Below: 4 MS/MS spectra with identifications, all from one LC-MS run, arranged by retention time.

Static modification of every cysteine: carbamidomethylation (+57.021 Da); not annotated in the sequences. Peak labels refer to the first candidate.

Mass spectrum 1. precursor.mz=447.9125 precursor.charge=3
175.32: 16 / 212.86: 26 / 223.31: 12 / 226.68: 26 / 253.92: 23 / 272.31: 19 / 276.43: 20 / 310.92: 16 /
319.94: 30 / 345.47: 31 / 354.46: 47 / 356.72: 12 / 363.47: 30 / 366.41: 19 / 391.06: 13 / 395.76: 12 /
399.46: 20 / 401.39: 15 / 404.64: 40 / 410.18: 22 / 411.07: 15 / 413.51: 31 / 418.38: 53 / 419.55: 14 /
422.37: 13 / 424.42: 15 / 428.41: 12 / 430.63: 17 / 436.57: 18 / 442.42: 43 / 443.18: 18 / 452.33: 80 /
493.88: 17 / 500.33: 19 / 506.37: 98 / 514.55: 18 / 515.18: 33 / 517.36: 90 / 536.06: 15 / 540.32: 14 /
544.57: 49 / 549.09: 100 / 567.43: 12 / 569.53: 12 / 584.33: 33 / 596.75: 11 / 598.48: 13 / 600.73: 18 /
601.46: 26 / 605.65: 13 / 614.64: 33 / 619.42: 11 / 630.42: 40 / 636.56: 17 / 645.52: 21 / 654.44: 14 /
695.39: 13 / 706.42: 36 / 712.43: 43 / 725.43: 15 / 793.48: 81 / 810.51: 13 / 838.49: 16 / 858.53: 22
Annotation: 175.32 -> y1, 356.72 -> b6^2+, 413.51 -> b7^2+, 418.38 -> y3, 419.55 -> y3 isotope, 500.33 -> y4-17, 517.36 -> y4, 584.33 -> b5 or b10^2+, 614.64 -> y10^2+, 630.42 -> y5, 712.43 -> b6
First choice: NPRTDKLVNER (90%)
Modified residues: none; Molecular formula: C55H96N20O19; Observed mass: 1340.716 Da

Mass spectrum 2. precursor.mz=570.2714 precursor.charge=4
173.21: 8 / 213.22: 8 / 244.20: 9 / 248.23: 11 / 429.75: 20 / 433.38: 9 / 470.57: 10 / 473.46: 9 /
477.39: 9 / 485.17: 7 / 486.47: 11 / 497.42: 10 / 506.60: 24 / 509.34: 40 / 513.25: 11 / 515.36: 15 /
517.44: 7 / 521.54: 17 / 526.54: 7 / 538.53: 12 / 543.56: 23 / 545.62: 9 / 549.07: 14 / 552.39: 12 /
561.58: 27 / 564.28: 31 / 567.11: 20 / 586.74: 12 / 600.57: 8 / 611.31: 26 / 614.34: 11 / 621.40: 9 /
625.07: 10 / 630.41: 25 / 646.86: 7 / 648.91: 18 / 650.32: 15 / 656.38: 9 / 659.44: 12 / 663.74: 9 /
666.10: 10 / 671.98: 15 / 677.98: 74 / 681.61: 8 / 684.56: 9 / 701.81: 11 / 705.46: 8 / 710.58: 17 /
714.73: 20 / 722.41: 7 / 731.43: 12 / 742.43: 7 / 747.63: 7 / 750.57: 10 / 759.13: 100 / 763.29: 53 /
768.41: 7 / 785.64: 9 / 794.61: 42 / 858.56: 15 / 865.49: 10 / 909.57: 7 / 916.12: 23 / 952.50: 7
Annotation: 248.23 -> b2, 486.47 -> y9^2+, 543.56 -> y10^2+, 586.74 -> y11^2+, 630.41 -> y12^2+, 648.91 -> y18^3+, 677.98 -> y19^3+, 710.58 -> y13^2+, 759.13 -> y14^2+, 794.61 -> y15^2+, 858.56 -> y8 or y16^2+, 916.12 -> y17^2+
First choice: SCSIDKAPCSSNLGSPASQRR (99%)
Modified residues: only the fixed ones; Molecular formula: C89H152N32O34S2; Observed mass: 2277.056 Da

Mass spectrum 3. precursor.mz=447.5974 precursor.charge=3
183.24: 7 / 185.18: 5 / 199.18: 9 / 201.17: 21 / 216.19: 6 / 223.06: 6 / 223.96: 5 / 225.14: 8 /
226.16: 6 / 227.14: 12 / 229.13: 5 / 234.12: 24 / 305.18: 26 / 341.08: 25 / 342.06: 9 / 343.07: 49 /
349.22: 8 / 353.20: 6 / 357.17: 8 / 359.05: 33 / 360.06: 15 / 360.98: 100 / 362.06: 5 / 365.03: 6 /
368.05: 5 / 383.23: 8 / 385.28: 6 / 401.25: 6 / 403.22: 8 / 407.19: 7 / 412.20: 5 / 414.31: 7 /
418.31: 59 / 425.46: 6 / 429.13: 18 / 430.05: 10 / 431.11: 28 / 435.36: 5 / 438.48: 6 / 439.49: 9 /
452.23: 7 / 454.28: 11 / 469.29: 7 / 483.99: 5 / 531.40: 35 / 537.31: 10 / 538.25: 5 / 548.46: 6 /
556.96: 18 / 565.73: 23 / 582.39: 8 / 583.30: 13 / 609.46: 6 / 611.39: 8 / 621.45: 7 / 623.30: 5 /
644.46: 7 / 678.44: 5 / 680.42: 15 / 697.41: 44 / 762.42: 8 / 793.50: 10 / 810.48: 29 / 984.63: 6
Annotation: 201.17 -> a2, 216.19 -> y2-18, 229.13 -> b2, 234.12 -> y2, 305.18 -> y3, 349.22 -> b6^2+, 357.17 -> b3, 401.25 -> y4-17, 418.31 -> y4, 454.28 -> b4, 531.40 -> y5, 556.96 -> y10^2+, 583.30 -> b5, 644.46 -> y6, 697.41 -> b6, 810.48 -> b7, 984.63 -> y9
First choice: DLKPENLLLASK (99%)
Modified residues: none; Molecular formula: C60H105N15O19; Observed mass: 1339.770 Da

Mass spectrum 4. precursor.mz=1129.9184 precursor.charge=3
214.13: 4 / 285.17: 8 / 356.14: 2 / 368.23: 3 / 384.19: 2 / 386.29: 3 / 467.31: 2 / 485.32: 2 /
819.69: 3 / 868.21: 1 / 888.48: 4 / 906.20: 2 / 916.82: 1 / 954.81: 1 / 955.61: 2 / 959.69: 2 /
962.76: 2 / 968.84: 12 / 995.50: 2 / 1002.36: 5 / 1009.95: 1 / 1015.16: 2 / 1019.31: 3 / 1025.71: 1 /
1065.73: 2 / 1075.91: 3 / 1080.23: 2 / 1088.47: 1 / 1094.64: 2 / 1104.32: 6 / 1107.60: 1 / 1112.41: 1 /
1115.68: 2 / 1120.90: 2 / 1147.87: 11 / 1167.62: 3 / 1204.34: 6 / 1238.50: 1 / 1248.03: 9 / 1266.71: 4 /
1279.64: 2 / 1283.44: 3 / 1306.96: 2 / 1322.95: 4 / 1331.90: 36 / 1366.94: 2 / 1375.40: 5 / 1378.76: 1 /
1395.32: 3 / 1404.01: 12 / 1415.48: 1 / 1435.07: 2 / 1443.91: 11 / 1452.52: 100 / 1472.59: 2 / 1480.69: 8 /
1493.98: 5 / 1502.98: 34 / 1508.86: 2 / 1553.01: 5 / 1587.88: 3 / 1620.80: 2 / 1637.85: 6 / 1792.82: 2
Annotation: 214.13 -> b2, 285.17 -> b3, 819.69 -> y14^2+, 888.48 -> y25^3+, 968.84 -> y28^3+, 1019.31 -> y18^2+, 1075.91 -> y19^2+, 1104.32 -> y20^2+, 1147.87 -> y21^2+, 1167.62 -> y10, 1248.03 -> y23^2+ or b26-18^2+, 1283.44 -> y24^2+, 1331.90 -> y25^2+, 1375.40 -> y26^2+, 1404.01 -> y27^2+, 1452.52 -> y28^2+, 1493.98 -> y29-18^2+, 1502.98 -> y29^2+, 1587.88 -> y31^2+, 1637.85 -> y14
First choice: VNAVTPGSPASLSGLQVGDEIVEFGSVNARNFR (99%)
Modified residues: none; Molecular formula: C147H235N43O49; Observed mass: 3386.733 Da

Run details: This sample is of Pogona vitticeps origin. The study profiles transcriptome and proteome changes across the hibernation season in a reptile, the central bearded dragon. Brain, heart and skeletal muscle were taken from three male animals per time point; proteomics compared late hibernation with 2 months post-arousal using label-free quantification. Digestion of the proteins employed trypsin. Instrument | Orbitrap Fusion Lumos. Fragment m/z values are accurate only to about 0.5.